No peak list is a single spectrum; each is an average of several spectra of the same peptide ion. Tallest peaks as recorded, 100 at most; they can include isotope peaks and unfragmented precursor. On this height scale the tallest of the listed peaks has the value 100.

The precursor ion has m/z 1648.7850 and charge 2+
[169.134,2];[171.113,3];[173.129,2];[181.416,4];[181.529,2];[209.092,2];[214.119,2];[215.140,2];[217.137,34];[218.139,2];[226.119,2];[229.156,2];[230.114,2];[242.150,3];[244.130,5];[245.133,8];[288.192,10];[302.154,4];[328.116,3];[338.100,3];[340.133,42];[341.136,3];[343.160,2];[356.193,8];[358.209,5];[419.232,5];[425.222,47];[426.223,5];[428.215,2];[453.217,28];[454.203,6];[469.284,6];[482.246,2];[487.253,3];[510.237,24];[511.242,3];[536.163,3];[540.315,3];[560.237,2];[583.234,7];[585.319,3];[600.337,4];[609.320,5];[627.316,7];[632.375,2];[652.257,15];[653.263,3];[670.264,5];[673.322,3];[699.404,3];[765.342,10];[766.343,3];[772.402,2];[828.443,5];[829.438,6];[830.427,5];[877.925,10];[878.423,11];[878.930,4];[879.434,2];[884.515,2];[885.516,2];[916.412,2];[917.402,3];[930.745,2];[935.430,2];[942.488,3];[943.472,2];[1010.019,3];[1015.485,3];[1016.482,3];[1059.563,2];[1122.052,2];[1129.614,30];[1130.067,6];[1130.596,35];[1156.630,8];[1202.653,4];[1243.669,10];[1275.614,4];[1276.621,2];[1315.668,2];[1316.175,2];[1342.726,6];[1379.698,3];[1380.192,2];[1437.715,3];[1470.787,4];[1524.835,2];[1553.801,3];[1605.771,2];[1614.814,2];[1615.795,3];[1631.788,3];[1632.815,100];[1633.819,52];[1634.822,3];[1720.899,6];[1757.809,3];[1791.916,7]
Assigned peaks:
358.209,y3
487.253,y4
600.337,y5
699.404,y6
828.443,y7
942.488,y8
1202.653,y10
1632.815,y14
244.130,y2-NH3
1614.814,y14-H2O
1615.795,y14-NH3
343.160,internal NEV
1633.819,y14 M+1
1634.822,y14 M+2
Peptide: M(ox)RFPEGTSEEQIDKTVDDFINEVIEPNK
Reliability: 90%
Mods: oxidation on M1 | Chemical formula: C142H222N36O52S | Calculated monoisotopic mass: 3295.5555 Da | Order not fixed by the main ion series: M1-K14, T15-D18, F19-I20, P26-K28

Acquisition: The sample was prepared from Escherichia coli. Fragmentation: HCD.